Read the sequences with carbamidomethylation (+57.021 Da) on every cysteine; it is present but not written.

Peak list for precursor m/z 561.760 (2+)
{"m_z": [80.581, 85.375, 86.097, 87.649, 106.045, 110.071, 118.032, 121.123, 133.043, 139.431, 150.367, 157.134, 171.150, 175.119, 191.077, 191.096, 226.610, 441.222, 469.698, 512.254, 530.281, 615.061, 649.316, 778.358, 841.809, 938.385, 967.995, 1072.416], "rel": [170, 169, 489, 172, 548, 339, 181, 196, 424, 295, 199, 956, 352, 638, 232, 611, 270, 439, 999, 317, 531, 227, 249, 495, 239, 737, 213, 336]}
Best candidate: AICEHAHER
Certainty: 99%
Modified residues: only the fixed ones
Elemental formula: C45H71N17O15S
Theoretical neutral mass: 1121.5036 Da
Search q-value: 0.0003
Protein: Low specificity L-threonine aldolase (ltaE, A0ABY3ZD39)
Position in protein: 169-177
Protein's organism: Streptomyces rimosus
Neutral mass: 1121.505 Da
Residues whose order the peaks leave open: A1-I2, H7-E8
Ion assignments: {"175.119": "y1", "441.222": "y3", "512.254": "y4", "649.316": "y5", "778.358": "y6", "938.385": "y7", "469.698": "y7++", "157.134": "a2", "86.097": "immonium L/I", "110.071": "immonium H", "133.043": "immonium C(cam)"}

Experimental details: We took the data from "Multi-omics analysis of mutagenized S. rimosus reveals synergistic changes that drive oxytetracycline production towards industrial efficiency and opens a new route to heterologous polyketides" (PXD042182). The sample derives from Streptomyces rimosus subsp. rimosus. Experimental condition: material: cells. Proteolysis was carried out with trypsin. Instrument = Q Exactive HF. Processing: isotope clusters collapsed and converted to charge 1; other peaks left as measured.